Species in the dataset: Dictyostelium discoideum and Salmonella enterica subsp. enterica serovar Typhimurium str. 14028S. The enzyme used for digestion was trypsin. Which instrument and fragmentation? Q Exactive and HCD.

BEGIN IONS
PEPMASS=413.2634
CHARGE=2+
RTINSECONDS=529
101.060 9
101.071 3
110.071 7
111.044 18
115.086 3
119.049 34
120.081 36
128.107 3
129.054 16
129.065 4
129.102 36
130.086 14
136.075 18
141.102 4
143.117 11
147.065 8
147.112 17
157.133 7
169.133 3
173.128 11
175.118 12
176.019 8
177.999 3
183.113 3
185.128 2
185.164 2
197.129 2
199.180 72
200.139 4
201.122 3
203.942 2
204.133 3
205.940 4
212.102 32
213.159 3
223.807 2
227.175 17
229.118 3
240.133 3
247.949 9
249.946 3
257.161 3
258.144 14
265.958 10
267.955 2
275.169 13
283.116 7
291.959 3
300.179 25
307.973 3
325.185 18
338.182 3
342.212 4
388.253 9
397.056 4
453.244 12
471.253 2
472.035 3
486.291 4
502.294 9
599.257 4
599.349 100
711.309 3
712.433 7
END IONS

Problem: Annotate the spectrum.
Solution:
101.071 Imm-Q
129.102 y1-H2O
130.086 y1-NH3
147.112 y1
199.180 a2
212.102 internal PN
227.175 b2
257.161 y2-H2O
258.144 y2-NH3
275.169 y2
300.179 y5++
325.185 internal LPN
388.253 y3
453.244 internal PNIQ
502.294 y4
599.349 y5
712.433 y6

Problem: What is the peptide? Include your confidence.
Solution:
1. ILPNIQK (0.99)

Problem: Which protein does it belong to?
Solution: WD40 repeat-containing protein (wdr36, Q550V0, Dictyostelium discoideum), residues 454 to 460.

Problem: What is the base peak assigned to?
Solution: The peak at m/z 599.349 belongs to y5, i.e. the last 5 residues (PNIQK), charge 1+.